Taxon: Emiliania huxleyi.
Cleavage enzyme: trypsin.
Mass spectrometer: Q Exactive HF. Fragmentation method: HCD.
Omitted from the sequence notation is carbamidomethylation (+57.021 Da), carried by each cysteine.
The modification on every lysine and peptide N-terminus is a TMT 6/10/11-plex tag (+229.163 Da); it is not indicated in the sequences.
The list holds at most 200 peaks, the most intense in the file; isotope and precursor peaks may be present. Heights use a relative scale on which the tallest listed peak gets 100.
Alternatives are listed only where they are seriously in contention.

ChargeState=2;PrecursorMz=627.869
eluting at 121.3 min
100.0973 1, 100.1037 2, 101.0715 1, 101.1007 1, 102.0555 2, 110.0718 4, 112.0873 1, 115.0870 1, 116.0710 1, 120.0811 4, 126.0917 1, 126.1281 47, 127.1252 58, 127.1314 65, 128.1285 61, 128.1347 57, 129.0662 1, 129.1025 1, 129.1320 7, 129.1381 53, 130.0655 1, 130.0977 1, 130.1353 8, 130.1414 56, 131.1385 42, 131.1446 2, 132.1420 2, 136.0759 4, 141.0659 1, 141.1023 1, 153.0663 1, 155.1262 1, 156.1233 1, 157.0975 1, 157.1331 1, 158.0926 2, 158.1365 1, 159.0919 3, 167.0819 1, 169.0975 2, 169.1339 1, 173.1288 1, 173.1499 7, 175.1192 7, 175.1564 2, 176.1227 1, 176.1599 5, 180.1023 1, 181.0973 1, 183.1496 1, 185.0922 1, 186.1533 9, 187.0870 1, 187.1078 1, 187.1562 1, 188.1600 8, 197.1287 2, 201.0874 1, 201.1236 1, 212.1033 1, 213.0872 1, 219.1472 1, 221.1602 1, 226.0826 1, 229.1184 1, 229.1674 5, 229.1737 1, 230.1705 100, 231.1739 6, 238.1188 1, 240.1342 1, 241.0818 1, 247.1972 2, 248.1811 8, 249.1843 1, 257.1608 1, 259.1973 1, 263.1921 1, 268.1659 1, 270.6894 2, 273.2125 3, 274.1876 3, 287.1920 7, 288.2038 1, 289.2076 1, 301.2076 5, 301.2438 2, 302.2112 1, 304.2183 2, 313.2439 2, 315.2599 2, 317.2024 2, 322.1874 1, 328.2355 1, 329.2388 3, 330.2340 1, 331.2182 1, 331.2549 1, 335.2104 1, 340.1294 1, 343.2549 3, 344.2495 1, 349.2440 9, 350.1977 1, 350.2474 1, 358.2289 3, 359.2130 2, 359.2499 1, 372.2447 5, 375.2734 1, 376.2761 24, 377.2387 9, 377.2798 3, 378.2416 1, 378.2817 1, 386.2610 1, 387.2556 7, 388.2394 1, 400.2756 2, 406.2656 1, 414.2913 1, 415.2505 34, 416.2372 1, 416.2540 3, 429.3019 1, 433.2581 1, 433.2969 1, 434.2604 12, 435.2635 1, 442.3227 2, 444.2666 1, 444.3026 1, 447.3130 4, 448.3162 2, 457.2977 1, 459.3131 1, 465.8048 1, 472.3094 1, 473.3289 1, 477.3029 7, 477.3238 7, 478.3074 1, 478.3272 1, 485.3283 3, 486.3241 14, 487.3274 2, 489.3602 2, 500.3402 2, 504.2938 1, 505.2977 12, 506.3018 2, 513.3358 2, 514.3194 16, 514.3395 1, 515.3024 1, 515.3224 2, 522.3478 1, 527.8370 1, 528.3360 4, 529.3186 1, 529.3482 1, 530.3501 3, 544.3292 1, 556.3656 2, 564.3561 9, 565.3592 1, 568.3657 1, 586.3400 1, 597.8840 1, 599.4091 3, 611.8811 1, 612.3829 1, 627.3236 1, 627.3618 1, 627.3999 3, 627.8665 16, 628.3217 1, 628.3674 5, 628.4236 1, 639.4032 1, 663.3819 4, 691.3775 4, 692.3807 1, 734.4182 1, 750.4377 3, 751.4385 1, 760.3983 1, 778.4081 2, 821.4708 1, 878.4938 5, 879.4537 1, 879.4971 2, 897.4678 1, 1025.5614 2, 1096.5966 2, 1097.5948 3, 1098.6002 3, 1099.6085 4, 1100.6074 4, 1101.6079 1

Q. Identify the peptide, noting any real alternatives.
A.
  FGAWSTK: 99%

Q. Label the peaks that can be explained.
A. [(120.0811, "imm. F"), (126.1281, "tag reporter"), (127.1252, "tag reporter"), (127.1314, "tag reporter"), (128.1285, "tag reporter"), (128.1347, "tag reporter"), (129.1320, "tag reporter"), (129.1381, "tag reporter"), (130.1353, "tag reporter"), (130.1414, "tag reporter"), (131.1385, "tag reporter"), (131.1446, "tag reporter"), (132.1420, "tag reporter M+1"), (159.0919, "imm. W"), (230.1705, "intact tag"), (231.1739, "intact tag M+1"), (349.2440, "a1"), (350.2474, "a1 M+1"), (359.2499, "y1-NH3"), (376.2761, "y1"), (377.2387, "b1"), (377.2798, "y1 M+1"), (378.2416, "b1 M+1"), (378.2817, "y1 M+2"), (406.2656, "a2"), (434.2604, "b2"), (435.2635, "b2 M+1"), (459.3131, "y2-H2O"), (477.3029, "a3"), (477.3238, "y2"), (478.3074, "a3 M+1"), (478.3272, "y2 M+1"), (505.2977, "b3"), (506.3018, "b3 M+1"), (564.3561, "y3"), (565.3592, "y3 M+1"), (627.8665, "prec++"), (628.3674, "prec++ M+1"), (663.3819, "a4"), (691.3775, "b4"), (692.3807, "b4 M+1"), (750.4377, "y4"), (751.4385, "y4 M+1"), (760.3983, "b5-H2O"), (778.4081, "b5"), (821.4708, "y5"), (878.4938, "y6"), (879.4537, "b6"), (879.4971, "y6 M+1")]

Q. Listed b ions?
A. b1, b2, b3, b4, b5 and b6.